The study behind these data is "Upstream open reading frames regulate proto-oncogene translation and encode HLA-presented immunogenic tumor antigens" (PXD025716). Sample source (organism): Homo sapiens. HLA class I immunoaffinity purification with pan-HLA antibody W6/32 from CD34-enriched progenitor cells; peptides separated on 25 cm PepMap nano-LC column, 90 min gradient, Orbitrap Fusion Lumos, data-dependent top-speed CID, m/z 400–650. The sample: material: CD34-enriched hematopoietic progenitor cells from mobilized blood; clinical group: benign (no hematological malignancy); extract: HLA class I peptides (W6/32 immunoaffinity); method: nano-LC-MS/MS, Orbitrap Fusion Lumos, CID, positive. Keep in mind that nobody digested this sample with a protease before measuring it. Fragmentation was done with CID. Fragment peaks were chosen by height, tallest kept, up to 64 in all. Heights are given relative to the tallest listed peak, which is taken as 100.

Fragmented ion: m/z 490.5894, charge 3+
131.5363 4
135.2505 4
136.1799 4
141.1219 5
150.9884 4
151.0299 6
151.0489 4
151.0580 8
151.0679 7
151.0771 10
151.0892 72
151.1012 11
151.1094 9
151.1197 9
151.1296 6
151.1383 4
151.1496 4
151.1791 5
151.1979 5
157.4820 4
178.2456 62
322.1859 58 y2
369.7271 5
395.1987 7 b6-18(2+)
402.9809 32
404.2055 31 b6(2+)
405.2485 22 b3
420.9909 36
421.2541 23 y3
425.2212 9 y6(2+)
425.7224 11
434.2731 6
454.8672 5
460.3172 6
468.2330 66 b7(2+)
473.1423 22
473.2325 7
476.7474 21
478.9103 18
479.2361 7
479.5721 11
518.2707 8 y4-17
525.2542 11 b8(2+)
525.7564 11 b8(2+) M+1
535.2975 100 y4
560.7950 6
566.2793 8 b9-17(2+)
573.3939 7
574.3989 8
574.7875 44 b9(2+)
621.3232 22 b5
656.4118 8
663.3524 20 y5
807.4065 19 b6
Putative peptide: KYITDWQNVFR
Estimated confidence: 99%
Alternative assignments: -
Mods: none
Formula: C69H100N18O18
Calculated mass: 1468.7463 Da
Precursor mass error: +0.0 ppm
From protein: Programmed cell death protein 6 (PDCD6, O75340)
Location: 90-100
Measured neutral mass: 1468.746 Da